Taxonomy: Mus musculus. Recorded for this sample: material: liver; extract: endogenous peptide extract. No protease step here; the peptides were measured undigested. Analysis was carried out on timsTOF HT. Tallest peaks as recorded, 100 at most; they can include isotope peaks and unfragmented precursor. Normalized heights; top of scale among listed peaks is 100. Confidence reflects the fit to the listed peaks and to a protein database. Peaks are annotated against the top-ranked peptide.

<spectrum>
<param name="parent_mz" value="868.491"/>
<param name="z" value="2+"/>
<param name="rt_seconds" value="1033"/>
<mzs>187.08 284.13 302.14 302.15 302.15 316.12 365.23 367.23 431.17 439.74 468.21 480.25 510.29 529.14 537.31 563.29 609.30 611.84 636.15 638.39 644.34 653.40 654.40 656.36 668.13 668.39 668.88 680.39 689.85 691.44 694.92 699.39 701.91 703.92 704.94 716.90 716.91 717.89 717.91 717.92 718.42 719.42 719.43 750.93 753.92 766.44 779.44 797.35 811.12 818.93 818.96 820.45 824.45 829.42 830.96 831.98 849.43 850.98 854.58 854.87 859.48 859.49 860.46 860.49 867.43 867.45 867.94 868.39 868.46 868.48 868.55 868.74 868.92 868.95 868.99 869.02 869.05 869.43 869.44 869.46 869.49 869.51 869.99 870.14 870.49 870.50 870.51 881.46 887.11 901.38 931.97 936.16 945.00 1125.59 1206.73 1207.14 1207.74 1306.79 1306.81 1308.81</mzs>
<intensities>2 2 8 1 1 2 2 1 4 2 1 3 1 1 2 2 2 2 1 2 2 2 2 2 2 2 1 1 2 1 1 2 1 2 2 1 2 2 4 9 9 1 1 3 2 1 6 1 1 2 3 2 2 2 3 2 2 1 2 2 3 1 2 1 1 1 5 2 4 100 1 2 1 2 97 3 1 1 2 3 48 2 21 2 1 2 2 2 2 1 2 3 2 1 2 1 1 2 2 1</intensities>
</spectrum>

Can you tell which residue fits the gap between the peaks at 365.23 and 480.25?
The residue mass of aspartate (D) is 115.03, which matches the gap of 115.02.

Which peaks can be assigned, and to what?
prec^2+ (868.48), b13^2+ (717.92), b13^2+ iso1 (718.42), y3 (302.14), b7 (779.44), y4 (431.17), prec-H2O^2+ (859.48), b4 (480.25), y15^2+ (818.96), b15^2+ (830.96), b11 (1206.73), y8 (829.42), b3 (365.23), b12^2+ (653.40), y3-H2O (284.13), b5-H2O (563.29), b11 iso1 (1207.74), b14^2+ (766.44)

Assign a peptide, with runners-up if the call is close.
{"VHKDTVVKSVIVEPEG": 0.99}

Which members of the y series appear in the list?
y3, y4, y8 and y15.

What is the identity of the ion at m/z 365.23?
m/z 365.23 represents b3, namely the first 3 residues (VHK), charge 1+.

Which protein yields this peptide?
Pregnancy zone protein (Pzp, Q61838), residues 906 to 921.